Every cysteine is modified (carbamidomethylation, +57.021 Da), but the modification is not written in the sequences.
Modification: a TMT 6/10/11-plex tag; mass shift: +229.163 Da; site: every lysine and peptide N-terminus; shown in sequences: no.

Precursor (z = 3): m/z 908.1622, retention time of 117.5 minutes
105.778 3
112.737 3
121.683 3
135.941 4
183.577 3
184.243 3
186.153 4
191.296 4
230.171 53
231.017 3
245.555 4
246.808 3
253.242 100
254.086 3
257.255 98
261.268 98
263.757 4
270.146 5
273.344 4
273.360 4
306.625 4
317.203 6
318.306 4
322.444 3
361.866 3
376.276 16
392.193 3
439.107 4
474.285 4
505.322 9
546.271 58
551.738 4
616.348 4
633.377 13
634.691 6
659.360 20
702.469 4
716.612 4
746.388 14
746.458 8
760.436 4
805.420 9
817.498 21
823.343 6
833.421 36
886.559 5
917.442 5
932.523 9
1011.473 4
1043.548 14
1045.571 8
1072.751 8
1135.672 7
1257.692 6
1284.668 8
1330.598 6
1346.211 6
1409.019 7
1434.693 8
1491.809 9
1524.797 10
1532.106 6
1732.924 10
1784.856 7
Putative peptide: SNDLSSPLSTSDKDALQEK
Chance of being right: 99%
Runners-up: none close
Molecular formula: C107[13C]12H199N26[15N]3O42
Calculated mass: 2721.4641 Da
Explained intensity: 35%
Bond coverage: 12 of 18
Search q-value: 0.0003
Species: Mytilus galloprovincialis
Precursor neutral mass: 2721.465 Da
Stretches of unproven order: N2-D3, P7-L8, S9-K13
Peak assignments: y1 376.276; y2 505.322; y3 633.377; y4 746.458; y5 817.498; y6 932.523; b1 317.203; b3 546.271; b4 659.360; b5 746.388; b6 833.421; b8 1043.548; y3-NH3 616.348; a6 805.420; whole tag 230.171

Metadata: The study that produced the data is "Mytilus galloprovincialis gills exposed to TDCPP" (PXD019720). Origin (species): Mytilus galloprovincialis. Cleaved with trypsin. Instrument used: LTQ Orbitrap Elite.